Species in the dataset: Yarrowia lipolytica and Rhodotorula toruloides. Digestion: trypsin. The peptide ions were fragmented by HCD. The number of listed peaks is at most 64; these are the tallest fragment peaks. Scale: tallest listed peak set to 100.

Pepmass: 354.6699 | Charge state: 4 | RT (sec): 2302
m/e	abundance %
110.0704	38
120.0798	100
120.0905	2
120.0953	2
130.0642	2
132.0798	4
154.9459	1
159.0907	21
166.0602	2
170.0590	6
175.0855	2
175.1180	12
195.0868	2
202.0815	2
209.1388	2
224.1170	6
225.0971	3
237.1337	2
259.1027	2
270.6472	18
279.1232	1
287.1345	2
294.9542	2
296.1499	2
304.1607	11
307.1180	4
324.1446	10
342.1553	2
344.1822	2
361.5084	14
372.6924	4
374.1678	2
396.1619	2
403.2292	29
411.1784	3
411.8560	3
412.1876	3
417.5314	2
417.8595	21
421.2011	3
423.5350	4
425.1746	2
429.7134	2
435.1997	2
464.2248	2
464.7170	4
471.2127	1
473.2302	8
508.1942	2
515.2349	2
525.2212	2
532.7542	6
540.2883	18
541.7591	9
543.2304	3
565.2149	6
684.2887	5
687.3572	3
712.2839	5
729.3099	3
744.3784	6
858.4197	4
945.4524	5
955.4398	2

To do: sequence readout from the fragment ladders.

Given a precursor m/z of 354.6699 and a charge of 4+, the neutral mass equals 1414.650 Da.

y ions in order from the C-terminus, measured from water plus a proton (19.018):
y1 175.1180: +156.1002 = R
y2 304.1607: +129.0427 = E
y3 403.2292: +99.0685 = V
y4 540.2883: +137.0591 = H
y5 687.3572: +147.0689 = F
y6 744.3784: +57.0212 = G
y7 858.4197: +114.0413 = N
y8 945.4524: +87.0327 = S
From: last y ion; to: whole peptide (MH+); difference: 470.21 = residues not identified by this step

Starting from a proton (1.007), the b series reads from the N-terminus:
b ion 471.2127: +470.2054 = residues not identified by this step
b ion 729.3099: +258.0972 = possibly E + E

So far the sequence reads [470.2054 Da]SNGFHVER, with masses in place of the unread parts.

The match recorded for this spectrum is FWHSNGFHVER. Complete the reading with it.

FWH accounts for the 470.2054 gap (calc. 470.207).
Total: 1414.653 Da calculated, 1414.650 Da from the precursor.

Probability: 0.99
Annotated peaks: 110.0704 imm. H | 120.0798 imm. F | 159.0907 imm. W | 175.1180 y1 | 202.0815 int. SN | 209.1388 int. HV-CO | 225.0971 int. HS | 237.1337 int. HV | 259.1027 int. SNG | 270.6472 y4²⁺ | 287.1345 y2-NH3 | 296.1499 int. WH-CO | 304.1607 y2 | 324.1446 int. WH | 342.1553 int. GFH | 344.1822 y5²⁺ | 361.5084 y9³⁺ | 372.6924 y6²⁺ | 396.1619 int. HSNG | 403.2292 y3 | 411.1784 int. WHS | 421.2011 y7-NH3²⁺ | 423.5350 y10³⁺ | 429.7134 y7²⁺ | 464.2248 y8-H2O²⁺ | 464.7170 y8-NH3²⁺ | 471.2127 b3 | 473.2302 y8²⁺ | 525.2212 int. WHSN | 532.7542 y9-H2O²⁺ | 540.2883 y4 | 541.7591 y9²⁺ | 687.3572 y5 | 712.2839 b6-NH3 | 729.3099 b6 | 744.3784 y6 | 858.4197 y7 | 945.4524 y8